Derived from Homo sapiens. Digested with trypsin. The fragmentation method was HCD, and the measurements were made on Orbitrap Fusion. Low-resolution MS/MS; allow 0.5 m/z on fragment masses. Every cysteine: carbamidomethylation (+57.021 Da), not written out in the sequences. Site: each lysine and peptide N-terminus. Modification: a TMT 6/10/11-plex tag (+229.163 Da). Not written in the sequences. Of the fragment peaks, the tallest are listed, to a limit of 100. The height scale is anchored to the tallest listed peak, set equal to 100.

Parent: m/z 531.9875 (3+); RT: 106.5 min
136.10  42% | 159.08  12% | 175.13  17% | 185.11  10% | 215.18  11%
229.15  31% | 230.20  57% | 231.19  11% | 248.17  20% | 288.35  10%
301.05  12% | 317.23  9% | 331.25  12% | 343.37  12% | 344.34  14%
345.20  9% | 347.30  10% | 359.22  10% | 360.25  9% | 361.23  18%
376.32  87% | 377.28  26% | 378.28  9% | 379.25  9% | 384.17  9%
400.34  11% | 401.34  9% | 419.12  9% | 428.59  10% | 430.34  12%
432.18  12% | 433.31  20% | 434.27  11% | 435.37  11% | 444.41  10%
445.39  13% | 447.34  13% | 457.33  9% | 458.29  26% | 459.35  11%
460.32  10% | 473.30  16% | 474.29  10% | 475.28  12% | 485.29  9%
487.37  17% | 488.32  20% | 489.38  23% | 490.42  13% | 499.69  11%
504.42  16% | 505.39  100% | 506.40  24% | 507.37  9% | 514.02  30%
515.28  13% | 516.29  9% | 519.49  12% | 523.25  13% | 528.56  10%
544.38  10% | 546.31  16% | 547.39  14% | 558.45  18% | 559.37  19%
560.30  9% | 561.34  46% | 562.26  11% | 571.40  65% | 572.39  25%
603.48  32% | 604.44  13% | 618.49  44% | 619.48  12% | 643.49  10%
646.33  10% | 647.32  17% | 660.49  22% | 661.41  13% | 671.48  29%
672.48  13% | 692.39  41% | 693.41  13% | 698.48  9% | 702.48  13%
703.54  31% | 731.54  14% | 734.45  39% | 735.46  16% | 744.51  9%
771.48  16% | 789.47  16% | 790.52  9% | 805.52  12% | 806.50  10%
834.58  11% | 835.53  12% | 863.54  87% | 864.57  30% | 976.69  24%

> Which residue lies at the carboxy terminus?
Lysine, symbol K.

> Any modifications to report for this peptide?
No modification to report.

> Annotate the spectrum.
505.39  y2
376.32  y1
863.54  b5
571.40  b3
618.49  y3
136.10  Imm-Y
734.45  b4
864.57  b5 iso1
377.28  y1 iso1
458.29  b2
572.39  b3 iso1
976.69  b6
506.40  y2 iso1
487.37  y2-H2O
735.46  b4 iso1
731.54  y4
619.48  y3 iso1
430.34  a2
331.25  a1
359.22  b1

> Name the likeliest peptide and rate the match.
EVLYELIEK, 0.99

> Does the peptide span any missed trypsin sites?
There are none.

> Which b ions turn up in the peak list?
b1, b2, b3, b4, b5 and b6.